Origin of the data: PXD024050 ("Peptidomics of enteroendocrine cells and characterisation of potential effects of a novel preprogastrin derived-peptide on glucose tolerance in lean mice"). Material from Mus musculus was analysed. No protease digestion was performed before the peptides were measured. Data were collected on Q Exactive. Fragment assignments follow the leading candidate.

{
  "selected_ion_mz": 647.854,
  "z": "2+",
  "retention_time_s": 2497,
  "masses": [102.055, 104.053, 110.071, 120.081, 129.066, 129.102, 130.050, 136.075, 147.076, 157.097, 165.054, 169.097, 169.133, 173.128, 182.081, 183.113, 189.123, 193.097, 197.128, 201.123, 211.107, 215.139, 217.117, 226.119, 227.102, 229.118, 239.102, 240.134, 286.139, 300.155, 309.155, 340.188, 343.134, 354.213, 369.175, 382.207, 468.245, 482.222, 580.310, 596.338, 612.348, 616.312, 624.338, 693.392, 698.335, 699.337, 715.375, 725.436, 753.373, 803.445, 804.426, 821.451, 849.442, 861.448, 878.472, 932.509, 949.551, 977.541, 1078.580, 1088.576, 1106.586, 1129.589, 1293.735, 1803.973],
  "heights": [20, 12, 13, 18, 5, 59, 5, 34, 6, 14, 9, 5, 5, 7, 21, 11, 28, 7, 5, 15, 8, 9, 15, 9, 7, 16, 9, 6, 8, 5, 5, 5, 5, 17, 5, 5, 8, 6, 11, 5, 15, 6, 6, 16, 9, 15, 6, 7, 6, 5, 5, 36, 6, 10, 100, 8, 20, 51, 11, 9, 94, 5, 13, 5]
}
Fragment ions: 102.06 Imm-E | 129.10 int(GV-CO) | 157.10 int(GV) | 169.10 b2-NH3+ | 189.12 y2+ | 201.12 int(VE-CO) | 211.11 int(VE-H2O) | 226.12 int(GPA) | 227.10 int(PE) | 229.12 int(VE) | 286.14 int(GVE) | 300.16 y3-H2O+ | 340.19 int(PEL) | 354.21 b4+ | 468.25 int(PELQ) | 580.31 b6+ | 624.34 int(PELQGV) | 693.39 b7+ | 803.45 b8-H2O+ | 804.43 b8-NH3+ | 821.45 b8+ | 861.45 b9-NH3+ | 878.47 b9+ | 949.55 a10+ | 977.54 b10+ | 1088.58 b11-H2O+ | 1106.59 b11+
Matches:
1. KGPAPELQGVEVA [99%]
PTMs: none | Source protein: Splicing factor 3B subunit 2 (Sf3b2, Q3UJB0) | Neutral mass: 1293.693 Da | Stretches of unproven order: K1-A4, P5-E6, V12-A13